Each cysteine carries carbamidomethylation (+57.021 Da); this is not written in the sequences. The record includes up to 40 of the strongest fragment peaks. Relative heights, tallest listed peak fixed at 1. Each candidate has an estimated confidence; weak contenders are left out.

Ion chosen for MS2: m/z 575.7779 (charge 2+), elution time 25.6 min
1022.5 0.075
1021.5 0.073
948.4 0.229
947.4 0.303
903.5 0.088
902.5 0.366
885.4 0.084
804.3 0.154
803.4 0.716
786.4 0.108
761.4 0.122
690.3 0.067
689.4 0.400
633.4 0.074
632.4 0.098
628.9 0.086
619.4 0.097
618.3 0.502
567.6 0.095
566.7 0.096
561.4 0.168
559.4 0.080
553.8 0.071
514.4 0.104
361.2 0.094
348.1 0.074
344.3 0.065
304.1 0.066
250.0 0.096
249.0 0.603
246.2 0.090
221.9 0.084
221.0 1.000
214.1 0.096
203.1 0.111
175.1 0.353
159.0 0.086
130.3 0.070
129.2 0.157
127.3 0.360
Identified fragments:
* 175.1 = y1 +R
* 246.2 = y2 +A
* 561.4 = y5 +GEE
* 618.3 = y6 +G
* 689.4 = y7 +A
* 803.4 = y8 +N
* 902.5 = y9 +V
* 249.0 = b2 +TF
* 348.1 = b3 +V
* 786.4 = y8-NH3
* 885.4 = y9-NH3
* 221.0 = a2
* 566.7 = prec-H2O(2+)
* 619.4 = y6 M+1
* 690.3 = y7 M+1
* 804.3 = y8 M+1
* 903.5 = y9 M+1
Peptide: TFVNAGGEEAR (99%)
Modifications: none; Elemental formula: C48H75N15O18; Error: -0.2 ppm; Explained intensity: 65%; Cleavages seen: 7 of 10; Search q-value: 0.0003; Neutral mass: 1149.541 Da; Order not shown by the fragments: T1-F2, G7-E9

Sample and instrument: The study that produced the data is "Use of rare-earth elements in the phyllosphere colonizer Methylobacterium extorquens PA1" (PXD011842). The sample was taken from Methylorubrum extorquens PA1. Proteolysis: trypsin. Which instrument and fragmentation? Orbitrap Fusion and HCD. Expect fragment mass errors of up to 0.5 m/z.